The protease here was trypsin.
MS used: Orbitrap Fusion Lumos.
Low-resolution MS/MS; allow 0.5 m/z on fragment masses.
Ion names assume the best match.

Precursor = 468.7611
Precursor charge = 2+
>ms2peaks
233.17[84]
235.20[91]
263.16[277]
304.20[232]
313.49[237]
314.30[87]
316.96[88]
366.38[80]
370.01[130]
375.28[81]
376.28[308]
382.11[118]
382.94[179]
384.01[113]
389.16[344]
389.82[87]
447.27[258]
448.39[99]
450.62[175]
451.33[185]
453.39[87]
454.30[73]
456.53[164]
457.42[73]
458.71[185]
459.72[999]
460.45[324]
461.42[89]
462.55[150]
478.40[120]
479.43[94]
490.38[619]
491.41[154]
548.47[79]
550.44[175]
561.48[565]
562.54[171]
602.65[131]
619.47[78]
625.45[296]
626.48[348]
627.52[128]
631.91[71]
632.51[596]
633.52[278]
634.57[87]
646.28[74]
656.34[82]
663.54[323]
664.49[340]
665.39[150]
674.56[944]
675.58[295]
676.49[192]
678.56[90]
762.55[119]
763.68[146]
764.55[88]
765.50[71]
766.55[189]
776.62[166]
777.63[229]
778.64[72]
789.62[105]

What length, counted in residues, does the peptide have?
Peptide length = 8 residues.

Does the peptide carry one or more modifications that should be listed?
None.

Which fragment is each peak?
235.20,a2
263.16,b2
376.28,b3
389.16,y3
447.27,b4
448.39,b4 M+1
459.72,p-H2O++
490.38,y4
491.41,y4 M+1
548.47,b5
561.48,y5
562.54,y5 M+1
674.56,y6
675.58,y6 M+1
762.55,b7
789.62,y7

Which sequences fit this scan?
FDLATTLR [0.99]

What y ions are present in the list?
y3, y4, y5, y6 and y7.

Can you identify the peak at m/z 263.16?
m/z 263.16, ion b2, the first 2 residues (FD), charge 1+.